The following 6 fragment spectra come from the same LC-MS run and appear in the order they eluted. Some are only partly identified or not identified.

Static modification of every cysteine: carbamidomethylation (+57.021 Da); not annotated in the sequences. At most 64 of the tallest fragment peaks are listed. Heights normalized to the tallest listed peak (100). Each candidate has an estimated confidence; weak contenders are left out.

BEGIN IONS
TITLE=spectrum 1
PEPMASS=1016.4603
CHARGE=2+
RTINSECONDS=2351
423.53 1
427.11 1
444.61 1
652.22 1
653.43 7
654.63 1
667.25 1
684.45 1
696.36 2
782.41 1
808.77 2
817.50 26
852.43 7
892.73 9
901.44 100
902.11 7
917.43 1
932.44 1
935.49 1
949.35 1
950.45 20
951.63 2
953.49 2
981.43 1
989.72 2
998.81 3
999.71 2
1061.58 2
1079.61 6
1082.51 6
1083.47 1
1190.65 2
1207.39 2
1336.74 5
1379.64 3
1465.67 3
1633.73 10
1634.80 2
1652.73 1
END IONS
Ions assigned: 653.43 = y6; 782.41 = y7 +E; 950.45 = y9 +PA; 1079.61 = y10 +E; 1336.74 = y12 +EQ; 1465.67 = y13 +E; 1633.73 = y15 +PA; 817.50 = y15 2+; 901.44 = y17 2+ +PA; 696.36 = b7; 953.49 = b9 +EQ; 1082.51 = b10 +E; 1379.64 = b13 +PAE; 1652.73 = b16 +GTD; 932.44 = y9-H2O; 1190.65 = y11-NH3; 892.73 = y17-H2O 2+; 935.49 = b9-H2O; 654.63 = y6 13C; 951.63 = y9 13C; 1083.47 = b10 13C
Best candidate: TEPAPAEEQEPAEGTDQAR(+6.02)
How sure: almost certain, 99%

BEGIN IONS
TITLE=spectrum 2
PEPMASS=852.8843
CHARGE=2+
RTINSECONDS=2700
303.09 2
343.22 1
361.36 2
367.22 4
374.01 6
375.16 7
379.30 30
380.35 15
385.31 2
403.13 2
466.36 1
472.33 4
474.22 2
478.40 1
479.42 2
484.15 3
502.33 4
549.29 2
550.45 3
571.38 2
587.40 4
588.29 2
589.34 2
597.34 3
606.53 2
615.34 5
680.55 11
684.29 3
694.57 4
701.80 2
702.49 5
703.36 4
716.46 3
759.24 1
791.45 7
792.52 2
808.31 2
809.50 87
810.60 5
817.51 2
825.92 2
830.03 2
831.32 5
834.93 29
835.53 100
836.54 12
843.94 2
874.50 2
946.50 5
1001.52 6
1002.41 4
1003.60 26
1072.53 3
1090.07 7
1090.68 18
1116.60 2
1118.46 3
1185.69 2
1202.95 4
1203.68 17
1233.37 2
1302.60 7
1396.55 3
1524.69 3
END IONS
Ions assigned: 472.33 = y3 +YQR(+6.02); 716.46 = y5 +ED; 831.32 = y6 +D; 946.50 = y7 +D; 1003.60 = y8 +G; 1090.68 = y9 +S; 1203.68 = y10 +L; 1302.60 = y11 +V; 809.50 = y14 2+ +SEV; 502.33 = b5; 615.34 = b6 +L; 702.49 = b7 +S; 874.50 = b9 +GD; 1118.46 = b11 +DE; 1396.55 = b13 +DY; 1524.69 = b14 +Q; 1072.53 = y9-H2O; 1185.69 = y10-H2O; 385.31 = b4-H2O; 597.34 = b6-H2O; 375.16 = a4; 843.94 = precursor-H2O 2+
Best candidate: SSEVVLSGDDEDYQR(+6.02)
How sure: almost certain, 99%

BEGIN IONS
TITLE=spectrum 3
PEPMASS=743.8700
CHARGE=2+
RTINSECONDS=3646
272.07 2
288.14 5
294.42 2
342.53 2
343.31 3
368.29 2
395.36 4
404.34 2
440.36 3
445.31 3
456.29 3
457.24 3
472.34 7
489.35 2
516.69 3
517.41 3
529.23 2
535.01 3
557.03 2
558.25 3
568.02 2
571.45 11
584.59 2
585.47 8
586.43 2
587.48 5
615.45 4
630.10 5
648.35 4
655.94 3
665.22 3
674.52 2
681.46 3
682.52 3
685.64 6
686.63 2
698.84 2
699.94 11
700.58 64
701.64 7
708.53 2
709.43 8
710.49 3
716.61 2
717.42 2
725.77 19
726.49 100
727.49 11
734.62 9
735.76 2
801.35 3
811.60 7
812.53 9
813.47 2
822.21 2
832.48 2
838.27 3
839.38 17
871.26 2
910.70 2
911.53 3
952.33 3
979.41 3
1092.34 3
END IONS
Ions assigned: 395.36 = y3 +NQK(+6.02); 839.38 = y7; 648.35 = b5; 979.41 = b8 +SDE; 717.42 = b6-H2O; 832.48 = b7-H2O
Best candidate: EYELLSDELNQK(+6.02)
How sure: about even, 60%

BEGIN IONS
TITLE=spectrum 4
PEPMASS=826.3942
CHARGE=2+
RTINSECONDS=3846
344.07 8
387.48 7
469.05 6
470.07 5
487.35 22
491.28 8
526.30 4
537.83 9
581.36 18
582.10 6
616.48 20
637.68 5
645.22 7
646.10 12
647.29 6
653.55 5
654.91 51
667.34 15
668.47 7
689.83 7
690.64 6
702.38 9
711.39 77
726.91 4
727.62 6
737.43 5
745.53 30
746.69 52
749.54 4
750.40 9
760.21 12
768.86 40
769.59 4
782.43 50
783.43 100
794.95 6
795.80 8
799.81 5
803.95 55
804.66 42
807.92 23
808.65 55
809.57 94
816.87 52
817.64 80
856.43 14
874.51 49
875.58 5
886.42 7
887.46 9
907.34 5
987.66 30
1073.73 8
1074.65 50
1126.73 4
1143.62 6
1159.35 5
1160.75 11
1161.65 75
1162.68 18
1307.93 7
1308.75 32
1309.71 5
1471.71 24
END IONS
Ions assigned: 487.35 = y4; 616.48 = y5 +E; 745.53 = y6 +E; 874.51 = y7 +E; 987.66 = y8 +L; 1074.65 = y9 +S; 537.83 = y9 2+; 1161.65 = y10 +S; 581.36 = y10 2+; 1308.75 = y11 +F; 654.91 = y11 2+; 711.39 = y12 2+ +I; 768.86 = y13 2+ +D; 344.07 = b3 +DDI; 491.28 = b4 +F; 1471.71 = b13; 856.43 = y7-H2O; 1143.62 = y10-H2O; 646.10 = y11-H2O 2+; 702.38 = y12-H2O 2+; 760.21 = y13-H2O 2+; 750.40 = a7; 817.64 = precursor-H2O 2+; 875.58 = y7 13C; 1162.68 = y10 13C; 1309.71 = y11 13C
Best candidate: DDIFSSLEEEGK(+6.02)DR(+6.02)
How sure: almost certain, 99%

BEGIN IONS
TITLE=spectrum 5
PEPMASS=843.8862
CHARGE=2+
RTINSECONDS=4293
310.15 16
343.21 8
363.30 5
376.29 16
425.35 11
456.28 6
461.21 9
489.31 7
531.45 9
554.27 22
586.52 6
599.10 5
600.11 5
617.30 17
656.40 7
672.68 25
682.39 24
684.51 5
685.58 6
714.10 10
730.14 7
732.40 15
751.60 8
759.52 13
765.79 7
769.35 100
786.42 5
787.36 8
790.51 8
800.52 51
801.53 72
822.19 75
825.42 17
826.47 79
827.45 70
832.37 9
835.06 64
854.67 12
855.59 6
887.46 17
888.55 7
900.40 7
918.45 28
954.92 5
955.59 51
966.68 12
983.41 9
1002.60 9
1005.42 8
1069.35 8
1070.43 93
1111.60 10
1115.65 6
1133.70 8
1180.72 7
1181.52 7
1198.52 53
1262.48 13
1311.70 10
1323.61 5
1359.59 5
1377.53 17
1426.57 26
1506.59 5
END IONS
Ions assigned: 310.15 = y2 +ER(+6.02); 425.35 = y3 +D; 554.27 = y4 +E; 682.39 = y5 +Q; 769.35 = y6 +S; 955.59 = y7 +W; 1070.43 = y8 +D; 1198.52 = y9 +Q; 1311.70 = y10 +L; 656.40 = y10 2+; 1426.57 = y11 +D; 714.10 = y11 2+; 787.36 = y12 2+ +F; 376.29 = b3 +IFD; 489.31 = b4 +L; 617.30 = b5 +Q; 732.40 = b6 +D; 918.45 = b7 +W; 1005.42 = b8 +S; 1133.70 = b9 +Q; 1262.48 = b10 +E; 1377.53 = b11 +D; 1506.59 = b12 +E; 900.40 = b7-H2O; 1115.65 = b9-H2O; 1359.59 = b11-H2O; 461.21 = a4; 835.06 = precursor-H2O 2+
Best candidate: IFDLQDWSQEDER(+6.02)
How sure: almost certain, 99%

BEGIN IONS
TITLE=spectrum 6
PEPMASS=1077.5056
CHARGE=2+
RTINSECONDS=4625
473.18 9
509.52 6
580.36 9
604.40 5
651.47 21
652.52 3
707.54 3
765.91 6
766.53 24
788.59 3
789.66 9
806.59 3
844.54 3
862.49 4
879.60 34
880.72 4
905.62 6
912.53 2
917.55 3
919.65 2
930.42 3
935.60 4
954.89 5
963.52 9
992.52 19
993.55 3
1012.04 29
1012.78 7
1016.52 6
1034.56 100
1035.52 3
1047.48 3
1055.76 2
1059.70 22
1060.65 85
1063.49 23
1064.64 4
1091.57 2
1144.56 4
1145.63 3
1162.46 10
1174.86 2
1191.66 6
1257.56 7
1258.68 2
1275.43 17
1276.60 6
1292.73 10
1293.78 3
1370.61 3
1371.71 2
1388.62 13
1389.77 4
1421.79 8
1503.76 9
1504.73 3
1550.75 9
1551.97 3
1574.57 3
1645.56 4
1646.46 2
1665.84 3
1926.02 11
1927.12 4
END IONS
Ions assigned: 509.52 = y4; 580.36 = y5 +A; 651.47 = y6 +A; 766.53 = y7 +D; 879.60 = y8 +I; 992.52 = y9 +I; 1063.49 = y10 +A; 1191.66 = y11 +Q; 1292.73 = y12 +T; 1421.79 = y13 +E; 1550.75 = y14 +E; 1665.84 = y15 +D; 1926.02 = y17 +PY; 1012.04 = y18 2+ +P; 604.40 = b5; 963.52 = b8 +EET; 1091.57 = b9 +Q; 1162.46 = b10 +A; 1275.43 = b11 +I; 1388.62 = b12 +I; 1503.76 = b13 +D; 1574.57 = b14 +A; 844.54 = b7-H2O; 1144.56 = b10-H2O; 1257.56 = b11-H2O; 1370.61 = b12-H2O; 935.60 = a8; 652.52 = y6 13C; 880.72 = y8 13C; 993.55 = y9 13C; 1064.64 = y10 13C; 1276.60 = b11 13C; 1293.78 = y12 13C; 1389.77 = b12 13C; 1504.73 = b13 13C; 1927.12 = y17 13C
Best candidate: MPPYDEETQAIIDAAQEAR(+6.02)
How sure: almost certain, 99%

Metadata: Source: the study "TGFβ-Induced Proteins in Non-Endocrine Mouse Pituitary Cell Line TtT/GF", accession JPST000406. Organism: Mus musculus. The sample: strain: TtT/GF; material: cultured cells; silac mix: vehicle (light) and TGFβ (heavy); fraction: fraction 1. Protein cleavage by trypsin. The instrument used was LTQ Orbitrap. Expect fragment mass errors of up to 0.5 m/z.